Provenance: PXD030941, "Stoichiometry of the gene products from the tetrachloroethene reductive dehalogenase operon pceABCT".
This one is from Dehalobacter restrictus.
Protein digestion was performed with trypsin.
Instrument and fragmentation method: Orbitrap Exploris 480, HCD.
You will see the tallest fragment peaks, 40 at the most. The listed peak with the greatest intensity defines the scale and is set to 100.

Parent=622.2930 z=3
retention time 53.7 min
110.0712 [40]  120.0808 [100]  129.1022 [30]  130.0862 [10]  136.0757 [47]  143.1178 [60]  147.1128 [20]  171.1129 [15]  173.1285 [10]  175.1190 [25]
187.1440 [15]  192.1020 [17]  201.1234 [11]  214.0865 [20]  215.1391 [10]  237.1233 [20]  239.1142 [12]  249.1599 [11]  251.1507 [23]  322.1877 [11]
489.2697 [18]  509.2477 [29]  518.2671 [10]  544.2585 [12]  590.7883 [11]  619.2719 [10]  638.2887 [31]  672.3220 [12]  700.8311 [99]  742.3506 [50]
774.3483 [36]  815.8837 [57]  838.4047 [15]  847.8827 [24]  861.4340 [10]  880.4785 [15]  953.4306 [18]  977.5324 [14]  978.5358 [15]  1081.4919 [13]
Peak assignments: y1 = 175.1190, y4 = 518.2671, y9^2 = 590.7883, y10^2 = 672.3220, y11^2 = 700.8311, y12^2 = 774.3483, y13^2 = 847.8827, b2 = 171.1129, y12-CH4SO^2 = 742.3506, y13-CH4SO^2 = 815.8837, a2 = 143.1178, F immonium = 120.0808, Y immonium = 136.0757
Best hit: GLFM[Oxidation]GYYRDEVNTQR
Match probability: 99%
Other candidates: n/a
Mods: oxidation on M4; Molecular formula: C81H121N23O26S; Intensity explained: 54%; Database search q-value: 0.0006; Source protein: AMP-binding protein (GQ588_09185, A0A857DHM1); Precursor neutral mass: 1863.857 Da; Residues the ladder does not order: G1-L2, Y7-V11, N12-Q14